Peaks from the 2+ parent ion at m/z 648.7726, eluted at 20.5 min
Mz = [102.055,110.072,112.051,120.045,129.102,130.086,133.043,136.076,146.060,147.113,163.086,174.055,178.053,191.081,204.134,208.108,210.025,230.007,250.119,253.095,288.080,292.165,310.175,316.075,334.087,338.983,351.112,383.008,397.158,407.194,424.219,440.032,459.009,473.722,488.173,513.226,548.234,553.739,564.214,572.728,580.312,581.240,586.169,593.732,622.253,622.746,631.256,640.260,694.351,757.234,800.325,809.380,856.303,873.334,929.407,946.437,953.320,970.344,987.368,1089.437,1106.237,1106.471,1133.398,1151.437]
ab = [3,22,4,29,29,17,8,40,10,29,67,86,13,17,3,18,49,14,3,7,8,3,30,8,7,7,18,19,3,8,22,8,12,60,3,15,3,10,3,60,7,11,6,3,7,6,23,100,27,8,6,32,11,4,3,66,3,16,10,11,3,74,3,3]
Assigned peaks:
147.113 y1 +K
310.175 y2 +Y
424.219 y3 +N
580.312 y5 +GV
694.351 y6 +N
809.380 y7 +D
946.437 y8 +H
473.722 y8^2
1106.471 y9 +C[+57.0215]
553.739 y9^2
351.112 b2 +W[+3.9949]C[+57.0215]
488.173 b3 +H
873.334 b7
987.368 b8 +N
129.102 y1-H2O
130.086 y1-NH3
292.165 y2-H2O
407.194 y3-NH3
929.407 y8-NH3
1089.437 y9-NH3
757.234 b6-NH3
856.303 b7-NH3
970.344 b8-NH3
163.086 a1
640.260 precursor-NH3^2
253.095 HD internal
110.072 immonium H
133.043 immonium C(cam)
136.076 immonium Y
Matches: {"W[+3.9949]C[+57.0215]HDNGVNYK": "probable"}
Modifications: oxidation to kynurenine on W1 and carbamidomethylation on C2; Calculated mass: 1295.5353 Da; Intensity explained: 61%; Bonds covered: 8 of 9; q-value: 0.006; Protein: Fibronectin (FN1, P02751); Protein's organism: Homo sapiens

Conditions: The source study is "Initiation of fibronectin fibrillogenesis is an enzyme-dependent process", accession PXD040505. This one is from Homo sapiens. Peptides were generated by digestion with trypsin. Fragmentation method: HCD.